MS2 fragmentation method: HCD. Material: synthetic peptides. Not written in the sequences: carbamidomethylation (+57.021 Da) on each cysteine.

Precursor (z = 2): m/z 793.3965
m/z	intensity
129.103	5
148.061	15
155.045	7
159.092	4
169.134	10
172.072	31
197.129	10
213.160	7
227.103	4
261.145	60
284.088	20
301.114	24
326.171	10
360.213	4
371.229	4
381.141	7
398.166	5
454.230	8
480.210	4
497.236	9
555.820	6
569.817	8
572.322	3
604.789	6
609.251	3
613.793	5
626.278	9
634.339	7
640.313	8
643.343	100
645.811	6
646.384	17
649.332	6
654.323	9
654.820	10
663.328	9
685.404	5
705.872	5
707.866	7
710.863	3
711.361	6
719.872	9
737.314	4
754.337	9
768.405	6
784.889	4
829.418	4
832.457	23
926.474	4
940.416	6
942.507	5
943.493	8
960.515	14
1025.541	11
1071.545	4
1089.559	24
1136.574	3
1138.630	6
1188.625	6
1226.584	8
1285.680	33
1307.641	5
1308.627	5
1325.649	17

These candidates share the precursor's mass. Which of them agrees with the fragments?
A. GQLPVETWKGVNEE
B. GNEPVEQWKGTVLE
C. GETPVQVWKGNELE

Choose B, GNEPVEQWKGTVLE. Tally of matched b and y ions: 2 for A, 22 for B and 7 for C.

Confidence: very high
Fragment ions: 148.06 (y_1) | 155.05 (b_2-NH3) | 159.09 (imm. W) | 169.13 (int(PV-CO)) | 172.07 (b_2) | 197.13 (int(PV)) | 213.16 (int(VL)) | 227.10 (int(EP)) | 261.15 (y_2) | 284.09 (b_3-NH3) | 301.11 (b_3) | 326.17 (int(EPV)) | 360.21 (y_3) | 371.23 (int(GTVL)) | 381.14 (b_4-NH3) | 398.17 (b_4) | 454.23 (int(PVEQ)) | 480.21 (b_5-NH3) | 497.24 (b_5) | 604.79 (b_11-H2O 2+) | 609.25 (b_6-NH3) | 613.79 (b_11 2+) | 626.28 (b_6) | 634.34 (y_11-H2O 2+) | 640.31 (int(PVEQW)) | 643.34 (y_11 2+) | 654.32 (b_12-H2O 2+) | 654.82 (b_12-NH3 2+) | 663.33 (b_12 2+) | 707.87 (y_12 2+) | 710.86 (b_13-H2O 2+) | 711.36 (b_13-NH3 2+) | 719.87 (b_13 2+) | 737.31 (b_7-NH3) | 754.34 (b_7) | 768.41 (int(PVEQWK)) | 784.89 (precursor-NH3 2+) | 832.46 (y_7) | 940.42 (b_8) | 942.51 (y_8-H2O) | 943.49 (y_8-NH3) | 960.52 (y_8) | 1071.55 (y_9-H2O) | 1089.56 (y_9) | 1188.63 (y_10) | 1226.58 (b_11) | 1285.68 (y_11) | 1307.64 (b_12-H2O) | 1308.63 (b_12-NH3) | 1325.65 (b_12)